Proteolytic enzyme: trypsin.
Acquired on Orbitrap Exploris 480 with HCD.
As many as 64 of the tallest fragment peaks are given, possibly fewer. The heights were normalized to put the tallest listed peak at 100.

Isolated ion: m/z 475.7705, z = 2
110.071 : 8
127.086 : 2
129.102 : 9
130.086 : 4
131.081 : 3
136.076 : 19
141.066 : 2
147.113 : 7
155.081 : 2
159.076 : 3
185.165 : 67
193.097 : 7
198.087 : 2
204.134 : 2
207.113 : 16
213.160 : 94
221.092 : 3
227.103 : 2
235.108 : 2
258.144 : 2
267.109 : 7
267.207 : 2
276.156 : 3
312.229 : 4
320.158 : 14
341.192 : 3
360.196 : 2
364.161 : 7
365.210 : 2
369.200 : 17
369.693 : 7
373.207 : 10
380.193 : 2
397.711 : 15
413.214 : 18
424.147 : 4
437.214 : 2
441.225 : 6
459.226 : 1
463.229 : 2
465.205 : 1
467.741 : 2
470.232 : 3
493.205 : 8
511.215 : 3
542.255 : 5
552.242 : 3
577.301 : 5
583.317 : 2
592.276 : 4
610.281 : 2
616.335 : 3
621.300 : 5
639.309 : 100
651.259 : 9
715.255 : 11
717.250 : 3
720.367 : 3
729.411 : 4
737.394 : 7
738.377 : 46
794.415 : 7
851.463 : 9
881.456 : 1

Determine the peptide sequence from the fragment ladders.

Given a precursor m/z of 475.7705 and a charge of 2+, the neutral mass equals 949.526 Da.

y fragments, read from the C-terminus, starting with one water and one proton (19.018):
y1 147.113: +128.095 = K
y2 276.156: +129.043 = E
y3 413.214: +137.058 = H
y4 542.255: +129.041 = E
y5 639.309: +97.054 = P
y6 738.377: +99.068 = V
y7 851.463: +113.086 = L/I
Going from the last y ion to the whole peptide (MH+): 99.07 = V

b series (read from the N-terminus; start 1.007, a proton):
b2 213.160: +212.153 = possibly L/I + V (order not shown)
b3 312.229: +99.069 = V

Spectrum assigned to VLVPEHEK (calc. 949.523 Da). Telling L from I takes more than these masses.

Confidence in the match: 0.99
Peak identities: [(110.071, "immonium H"), (129.102, "y1-H2O+"), (130.086, "y1-NH3+"), (147.113, "y1+"), (185.165, "a2+"), (213.160, "b2+"), (227.103, "int(PE)"), (258.144, "y2-H2O+"), (267.109, "int(EH)"), (276.156, "y2+"), (312.229, "b3+"), (320.158, "y5++"), (364.161, "int(PEH)"), (369.693, "y6++"), (413.214, "y3+"), (463.229, "int(VPEH)"), (493.205, "int(PEHE)"), (542.255, "y4+"), (621.300, "y5-H2O+"), (639.309, "y5+"), (720.367, "y6-H2O+"), (738.377, "y6+"), (851.463, "y7+")]